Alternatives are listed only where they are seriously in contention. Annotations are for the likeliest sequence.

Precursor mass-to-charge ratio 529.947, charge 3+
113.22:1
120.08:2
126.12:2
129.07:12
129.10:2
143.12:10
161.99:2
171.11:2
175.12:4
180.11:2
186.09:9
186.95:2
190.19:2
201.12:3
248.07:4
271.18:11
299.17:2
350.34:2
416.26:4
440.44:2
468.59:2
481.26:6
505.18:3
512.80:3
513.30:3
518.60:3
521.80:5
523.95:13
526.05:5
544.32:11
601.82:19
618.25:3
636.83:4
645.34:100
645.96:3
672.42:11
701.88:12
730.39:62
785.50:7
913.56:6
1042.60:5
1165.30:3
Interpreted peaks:
y1: 175.12
y3: 416.26
y4: 544.32
y5: 672.42
y6: 785.50
y7: 913.56
y8: 1042.60
y8++: 521.80
y9++: 601.82
y10++: 645.34
y11++: 701.88
y12++: 730.39
b2: 129.07
b3: 186.09
b4: 299.17
y8-H2O++: 512.80
y10-NH3++: 636.83
a4: 271.18
prec-H2O+++: 523.95
int(GL-CO): 143.12
int(GL): 171.11
int(LS): 201.12
int(SC[+57.0215]): 248.07
y8-H2O++ iso1: 513.30
ID: GAGLSC[+57.0215]EQLKQLQR
Est. probability: 99%
Alternatives: nothing close
Modifications: carbamidomethylation on C6 | Calculated mass: 1586.8199 Da | Share of listed intensity explained: 87% | Bond coverage: 11 of 13 | Protein: tRNA (cytosine(72)-C(5))-methyltransferase NSUN6 (NSUN6, Q8TEA1) | Position in protein: 410-423 | Neutral mass: 1586.819 Da | Stretches of unproven order: G1-A2, L12-Q13

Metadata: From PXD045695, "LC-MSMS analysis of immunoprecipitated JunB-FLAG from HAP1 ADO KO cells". Sampled organism(s): Homo sapiens. The study asks whether N-terminal cysteine proteins are acetylated by NatA or oxidised by the oxygen-sensing enzyme ADO. Here, FLAG-tagged JunB was immunoprecipitated from ADO knockout HAP1 cells treated with control siRNA or siRNA against NAA10 or NAA20, with two biological replicates each. The JunB N-terminal acetylation status was then determined by LC-MS/MS. The protein sample was treated with trypsin for digestion. Acquisition details: instrument Orbitrap Eclipse, fragmentation HCD.